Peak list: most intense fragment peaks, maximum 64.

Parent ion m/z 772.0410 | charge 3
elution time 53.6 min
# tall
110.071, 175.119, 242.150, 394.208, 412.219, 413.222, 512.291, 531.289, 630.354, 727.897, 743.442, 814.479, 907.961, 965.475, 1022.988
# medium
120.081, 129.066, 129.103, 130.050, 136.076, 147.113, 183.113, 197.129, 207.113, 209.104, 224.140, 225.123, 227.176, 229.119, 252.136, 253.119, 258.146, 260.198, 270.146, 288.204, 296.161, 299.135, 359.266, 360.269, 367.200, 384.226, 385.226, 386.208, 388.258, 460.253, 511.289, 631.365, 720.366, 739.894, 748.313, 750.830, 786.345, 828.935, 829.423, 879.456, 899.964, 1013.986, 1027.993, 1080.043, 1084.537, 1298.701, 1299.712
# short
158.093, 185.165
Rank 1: [Acetyl]-NIDDGTSDRPYSHALVAGIDR
Estimated confidence: 99%
PTMs: acetylation on the N-terminus; Elemental formula: C97H152N30O36; Calculated monoisotopic mass: 2313.0986 Da; Precursor mass error: +1.1 ppm; Share of listed intensity explained: 55%; Backbone bonds with an ion: 12 of 20; Taxon: Homo sapiens; Neutral mass: 2313.101 Da; Order not shown by the fragments: N1-I2, S7-D8, R9-H13, G18-D20
Peak identities: y19^2+ = 1022.988, a2 = 242.150, y1 = 175.119, y17^2+ = 907.961, y7 = 743.442, y18^2+ = 965.475, y8 = 814.479, y13^2+ = 727.897, y5 = 531.289, immonium H = 110.071, y6 = 630.354, y19-18^2+ = 1013.986, immonium Y = 136.076, y4 = 460.253, b2 = 270.146, a1 = 129.066, b2-17 = 253.119, y16^2+ = 879.456, y15^2+ = 828.935, b13^2+ = 750.830, b2-18 = 252.136, internal ID = 229.119, internal HA = 209.104, y3-17 = 386.208, b14^2+ = 786.345, y1-17 = 158.093

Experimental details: The sample comes from Homo sapiens. Conditions of this sample: clinical group: histologically normal; time: adult; material: rectum; extract: SDS-PAGE gel protein fractionation; method: gel fractionation, LTQ Orbitrap Elite; fraction: 22. The protease used was trypsin. Fragmented using HCD.